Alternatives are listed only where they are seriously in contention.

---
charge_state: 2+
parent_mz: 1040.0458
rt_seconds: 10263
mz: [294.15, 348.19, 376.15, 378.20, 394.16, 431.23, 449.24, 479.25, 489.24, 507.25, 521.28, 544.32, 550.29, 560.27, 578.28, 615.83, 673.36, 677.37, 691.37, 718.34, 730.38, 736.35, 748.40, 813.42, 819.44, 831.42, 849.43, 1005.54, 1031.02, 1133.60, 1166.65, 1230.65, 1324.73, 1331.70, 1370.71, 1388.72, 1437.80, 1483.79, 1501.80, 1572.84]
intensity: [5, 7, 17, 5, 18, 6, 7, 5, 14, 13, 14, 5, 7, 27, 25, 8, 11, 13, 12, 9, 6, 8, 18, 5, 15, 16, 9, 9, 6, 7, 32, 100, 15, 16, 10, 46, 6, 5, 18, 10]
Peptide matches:
- ETYLALGTPGASVAAGVNLM[Oxidation]K	secure, 99%
Chemical formula: C91H151N23O30S
Precursor mass error: +2.5 ppm
Matched intensity: 88%
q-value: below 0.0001
Order not fixed by the main ion series: E1-Y3, G7-T8, G10-A11, S12-V13, G16-V17, N18-L19, M20-K21
Ions assigned: 294.15 y_2 | 521.28 y_4 | 677.37 y_6 | 819.44 y_8 | 1005.54 y_10 | 1133.60 y_12 | 1230.65 y_13 | 615.83 y_13^2 | 1388.72 y_15 | 1501.80 y_16 | 1572.84 y_17 | 394.16 b_3 | 507.25 b_4 | 578.28 b_5 | 691.37 b_6 | 849.43 b_8 | 1166.65 y_13-64 | 1324.73 y_15-64 | 1370.71 y_15-18 | 1437.80 y_16-64 | 1483.79 y_16-18 | 376.15 b_3-18 | 489.24 b_4-18 | 560.27 b_5-18 | 673.36 b_6-18 | 730.38 b_7-18 | 831.42 b_8-18 | 479.25 a_4 | 550.29 a_5 | 348.19 int. YLA | 378.20 int. TYL | 449.24 int. TYLA

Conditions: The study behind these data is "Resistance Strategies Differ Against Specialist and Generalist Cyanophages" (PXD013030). Recorded for this sample: organism: Synechococcus; treatment: cyanophage infection. Peptides were generated by digestion with trypsin. Acquired on Q Exactive with HCD.